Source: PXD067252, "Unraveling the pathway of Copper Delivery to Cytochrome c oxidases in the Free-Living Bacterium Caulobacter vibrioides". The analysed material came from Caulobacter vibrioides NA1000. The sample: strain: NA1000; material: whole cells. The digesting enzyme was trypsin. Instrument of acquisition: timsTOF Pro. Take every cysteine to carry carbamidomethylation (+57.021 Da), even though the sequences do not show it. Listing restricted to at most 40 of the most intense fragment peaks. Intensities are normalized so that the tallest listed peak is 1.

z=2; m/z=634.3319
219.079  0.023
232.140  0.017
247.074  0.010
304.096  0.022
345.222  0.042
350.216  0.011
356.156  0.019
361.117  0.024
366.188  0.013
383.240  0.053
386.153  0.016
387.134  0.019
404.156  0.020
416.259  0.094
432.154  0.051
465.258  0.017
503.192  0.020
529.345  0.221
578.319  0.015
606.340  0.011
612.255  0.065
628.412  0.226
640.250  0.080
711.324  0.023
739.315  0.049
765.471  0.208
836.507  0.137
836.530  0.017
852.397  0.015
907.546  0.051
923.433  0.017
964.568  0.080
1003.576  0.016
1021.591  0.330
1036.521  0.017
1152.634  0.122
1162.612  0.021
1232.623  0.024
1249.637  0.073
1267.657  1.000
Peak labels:
a_2	219.079
y_2	232.140
b_2	247.074
b_3	304.096
y_3	345.222
internal HVL	350.216
b_4	361.117
y_7^2	383.240
a_5	404.156
y_4	416.259
b_5	432.154
b_6	503.192
y_5	529.345
a_7	612.255
y_6	628.412
b_7	640.250
a_8	711.324
b_8	739.315
y_7	765.471
y_8	836.507
b_9	852.397
y_9	907.546
b_10	923.433
y_10	964.568
y_11	1021.591
b_11	1036.521
y_12	1152.634
prec	1267.657
Likeliest peptide: DMGGAAHVLALGR (near certain)
PTMs: none
Formula: C53H90N18O16S
Monoisotopic mass: 1266.6503 Da
Intensity explained: 92%
Bonds covered: 11 of 12
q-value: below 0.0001
Species: Caulobacter vibrioides
Residues whose order the peaks leave open: G12-R13